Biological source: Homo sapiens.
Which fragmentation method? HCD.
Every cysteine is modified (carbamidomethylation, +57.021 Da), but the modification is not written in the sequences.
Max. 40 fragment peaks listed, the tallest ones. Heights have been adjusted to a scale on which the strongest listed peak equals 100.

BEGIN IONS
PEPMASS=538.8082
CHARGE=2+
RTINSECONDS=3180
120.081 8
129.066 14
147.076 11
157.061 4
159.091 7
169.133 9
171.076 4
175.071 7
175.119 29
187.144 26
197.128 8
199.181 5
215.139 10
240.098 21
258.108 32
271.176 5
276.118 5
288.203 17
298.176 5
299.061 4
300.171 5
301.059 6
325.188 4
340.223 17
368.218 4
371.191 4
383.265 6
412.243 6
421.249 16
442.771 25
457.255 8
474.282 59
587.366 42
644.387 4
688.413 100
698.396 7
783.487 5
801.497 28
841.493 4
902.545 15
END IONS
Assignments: y1 +R at 175.119; y2 +L at 288.203; y3 +W at 474.282; y4 +L at 587.366; y5 +T at 688.413; y6 +L at 801.497; y7 +T at 902.545; b2 +SS at 175.071; b3 +T at 276.118; y2-NH3 at 271.176; y3-NH3 at 457.255; y6-H2O at 783.487; y7-H2O++ at 442.771; b2-H2O at 157.061; b3-H2O at 258.108; b4-H2O at 371.191; a2 at 147.076; internal TL-CO at 187.144; internal TL-H2O at 197.128; internal TL at 215.139; internal LW at 300.171; W immonium at 159.091
Candidate sequences: {"SSTLTLWLR": "99%"}
Molecular formula: C49H81N13O14; Mass error: -0.7 ppm; Matched intensity: 76%; Cleavages seen: 7 of 8; From protein: Nucleoside diphosphate-linked moiety X motif 6 (NUDT6, P53370); Residues: 122-130; Protein's organism: Homo sapiens; Observed mass: 1075.602 Da